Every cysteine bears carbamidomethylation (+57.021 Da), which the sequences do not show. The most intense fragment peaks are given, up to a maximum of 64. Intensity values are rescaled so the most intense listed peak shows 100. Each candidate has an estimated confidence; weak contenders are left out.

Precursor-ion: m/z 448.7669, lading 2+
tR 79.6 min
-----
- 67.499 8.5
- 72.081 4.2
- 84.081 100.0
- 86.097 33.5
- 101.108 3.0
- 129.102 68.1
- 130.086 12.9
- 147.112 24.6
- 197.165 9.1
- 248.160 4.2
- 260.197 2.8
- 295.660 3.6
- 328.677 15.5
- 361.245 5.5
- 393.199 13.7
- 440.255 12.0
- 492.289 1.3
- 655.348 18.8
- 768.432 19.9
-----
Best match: KLYMTLK
Match confidence: very high, 99%
Molecular formula: C42H73N9O10S
Precursor error: -1.0 ppm
Backbone bonds with an ion: 6 of 6
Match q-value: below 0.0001
Protein's organism: Pseudomonas putida
Measured neutral mass: 895.519 Da
Stretches of unproven order: none
Fragment annotation:
147.11 y1
260.20 y2
361.25 y3
492.29 y4
655.35 y5
768.43 y6
129.10 y1-H2O
130.09 y1-NH3
101.11 a1
440.26 prec-NH3++
84.08 K-NH3 immonium
86.10 L/I immonium

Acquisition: Species of origin: Pseudomonas putida KT2440. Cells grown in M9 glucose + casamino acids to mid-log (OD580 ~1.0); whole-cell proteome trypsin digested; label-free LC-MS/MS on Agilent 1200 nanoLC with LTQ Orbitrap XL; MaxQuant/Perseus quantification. Sample conditions: strain: PaW85 (KT2440 isogenic); material: whole cells; genotype: wild type; medium: M9 glucose + casamino acids; time: mid-log phase. The protease here was trypsin. The spectra were recorded on LTQ Orbitrap XL.